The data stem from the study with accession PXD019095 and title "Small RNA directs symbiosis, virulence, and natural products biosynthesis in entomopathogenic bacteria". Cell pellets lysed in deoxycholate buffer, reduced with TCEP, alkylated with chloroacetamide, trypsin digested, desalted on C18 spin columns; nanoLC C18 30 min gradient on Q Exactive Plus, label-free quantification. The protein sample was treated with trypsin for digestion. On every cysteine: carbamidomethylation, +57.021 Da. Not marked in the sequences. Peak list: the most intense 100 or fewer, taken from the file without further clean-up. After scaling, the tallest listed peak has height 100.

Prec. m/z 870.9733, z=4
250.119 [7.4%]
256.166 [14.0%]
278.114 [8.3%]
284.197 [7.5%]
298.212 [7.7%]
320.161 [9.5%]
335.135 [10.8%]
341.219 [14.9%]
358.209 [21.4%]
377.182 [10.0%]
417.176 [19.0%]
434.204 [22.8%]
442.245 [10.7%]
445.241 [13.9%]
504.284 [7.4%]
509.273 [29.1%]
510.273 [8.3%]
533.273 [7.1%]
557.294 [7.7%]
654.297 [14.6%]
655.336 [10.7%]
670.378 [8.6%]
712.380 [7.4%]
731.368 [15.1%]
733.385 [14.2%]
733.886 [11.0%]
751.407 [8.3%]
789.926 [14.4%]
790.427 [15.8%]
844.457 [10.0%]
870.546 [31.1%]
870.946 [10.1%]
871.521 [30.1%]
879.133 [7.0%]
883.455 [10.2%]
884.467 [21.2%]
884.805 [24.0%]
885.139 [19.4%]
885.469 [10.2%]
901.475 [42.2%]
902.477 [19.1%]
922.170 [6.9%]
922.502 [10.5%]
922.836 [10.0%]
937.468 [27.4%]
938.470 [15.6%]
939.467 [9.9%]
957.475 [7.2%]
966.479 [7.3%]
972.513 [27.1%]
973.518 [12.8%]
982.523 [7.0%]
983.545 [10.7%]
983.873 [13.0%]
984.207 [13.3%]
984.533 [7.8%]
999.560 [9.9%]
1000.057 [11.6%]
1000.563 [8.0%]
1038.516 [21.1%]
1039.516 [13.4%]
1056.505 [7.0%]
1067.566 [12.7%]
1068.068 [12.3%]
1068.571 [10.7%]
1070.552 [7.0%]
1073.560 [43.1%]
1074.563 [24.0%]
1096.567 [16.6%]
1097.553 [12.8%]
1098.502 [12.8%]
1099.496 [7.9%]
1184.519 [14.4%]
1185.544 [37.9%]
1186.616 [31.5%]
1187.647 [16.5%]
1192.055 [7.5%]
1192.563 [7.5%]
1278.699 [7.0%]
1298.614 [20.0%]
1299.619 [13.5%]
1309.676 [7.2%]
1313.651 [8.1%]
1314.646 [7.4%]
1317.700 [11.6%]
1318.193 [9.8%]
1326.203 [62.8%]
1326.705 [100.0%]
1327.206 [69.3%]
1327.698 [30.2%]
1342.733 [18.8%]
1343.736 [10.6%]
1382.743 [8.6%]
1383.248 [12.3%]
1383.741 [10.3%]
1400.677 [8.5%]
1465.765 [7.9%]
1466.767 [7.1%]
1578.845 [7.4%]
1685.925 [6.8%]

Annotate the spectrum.
y3 358.209
y4 445.241
y7 731.368
y8 844.457
y9 901.475
y10 972.513
y11 1073.560
y14 1342.733
y17 1685.925
y20^2+ 999.560
y26^2+ 1326.203
y26^3+ 884.467
y27^2+ 1382.743
y27^3+ 922.170
y29^3+ 983.545
b3 377.182
b4 434.204
b5 533.273
y26-17^2+ 1317.700
b4-17 417.176
b14-18 1465.765
b14-18^2+ 733.385
int. NY-28 250.119
int. VGV 256.166
int. NY 278.114
int. VAL 284.197
int. ALL 298.212
int. YGV 320.161
int. NYG 335.135
int. GVAL 341.219
int. PTFNGH 654.297
b14-18^2+ M+1 733.886
y26^3+ M+1 884.805
y26^3+ M+2 885.139
y26^3+ M+3 885.469
y9 M+1 902.477
y27^3+ M+1 922.502
y27^3+ M+2 922.836
y10 M+1 973.518
y29^3+ M+1 983.873
y29^3+ M+2 984.207
y29^3+ M+3 984.533
y20^2+ M+1 1000.057
y20^2+ M+2 1000.563
y11 M+1 1074.563
y26-17^2+ M+1 1318.193
y26^2+ M+1 1326.705
y26^2+ M+2 1327.206
y26^2+ M+3 1327.698
y14 M+1 1343.736
y27^2+ M+1 1383.248
y27^2+ M+2 1383.741
b14-18 M+1 1466.767

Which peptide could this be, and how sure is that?
* VNYGVALLPTFNGHPSKPFVGVLTAGINTASPNK [99%]

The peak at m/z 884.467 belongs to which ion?
The peak at m/z 884.467 is the ion y26^3+, which here means the last 26 residues (PTFNGHPSKPFVGVLTAGINTASPNK), charge 3+.

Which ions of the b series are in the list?
b3, b4 and b5.

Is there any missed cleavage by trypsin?
No, none.

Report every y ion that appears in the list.
y3, y4, y7, y8, y9, y10, y11, y14, y17, y20, y26, y27 and y29.